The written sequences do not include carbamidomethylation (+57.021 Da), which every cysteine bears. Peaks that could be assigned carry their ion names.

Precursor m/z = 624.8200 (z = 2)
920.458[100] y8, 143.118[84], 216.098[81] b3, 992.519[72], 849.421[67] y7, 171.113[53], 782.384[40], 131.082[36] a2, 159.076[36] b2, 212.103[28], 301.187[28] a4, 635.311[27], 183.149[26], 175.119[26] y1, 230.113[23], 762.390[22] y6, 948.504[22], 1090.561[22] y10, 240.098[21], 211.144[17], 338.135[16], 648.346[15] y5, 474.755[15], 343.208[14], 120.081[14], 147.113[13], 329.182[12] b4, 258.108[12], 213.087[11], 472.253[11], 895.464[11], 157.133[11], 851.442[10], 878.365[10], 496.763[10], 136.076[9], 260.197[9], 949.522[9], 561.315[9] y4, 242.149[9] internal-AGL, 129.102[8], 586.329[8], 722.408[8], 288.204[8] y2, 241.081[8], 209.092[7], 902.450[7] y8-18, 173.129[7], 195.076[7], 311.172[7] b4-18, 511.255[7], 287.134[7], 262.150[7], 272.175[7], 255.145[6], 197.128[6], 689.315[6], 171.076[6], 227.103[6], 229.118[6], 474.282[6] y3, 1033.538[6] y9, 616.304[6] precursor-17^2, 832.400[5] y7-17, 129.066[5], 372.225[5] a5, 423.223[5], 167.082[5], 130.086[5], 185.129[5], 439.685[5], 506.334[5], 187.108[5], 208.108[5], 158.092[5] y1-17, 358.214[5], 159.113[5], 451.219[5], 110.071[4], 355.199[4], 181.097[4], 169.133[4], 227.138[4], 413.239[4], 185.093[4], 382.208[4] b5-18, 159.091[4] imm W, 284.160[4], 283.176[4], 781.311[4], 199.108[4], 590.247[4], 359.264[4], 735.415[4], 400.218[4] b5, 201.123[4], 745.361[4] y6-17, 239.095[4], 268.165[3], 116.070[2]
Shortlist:
  SAGLASNSSWLR [99%]
Modified residues: none | Chemical formula: C53H85N17O18 | Calculated mass: 1247.6258 Da | Mass error: -0.3 ppm | Organism: Homo sapiens | Order taken from the database: S1-A2

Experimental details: The sample under study is from Homo sapiens. The sample: material: urine; clinical group: healthy; extract: protein fraction (ultrafiltration retentate, digested); fraction: fraction 3-5; method: LC-MS/MS, Q Exactive. Spectra were acquired by HCD fragmentation.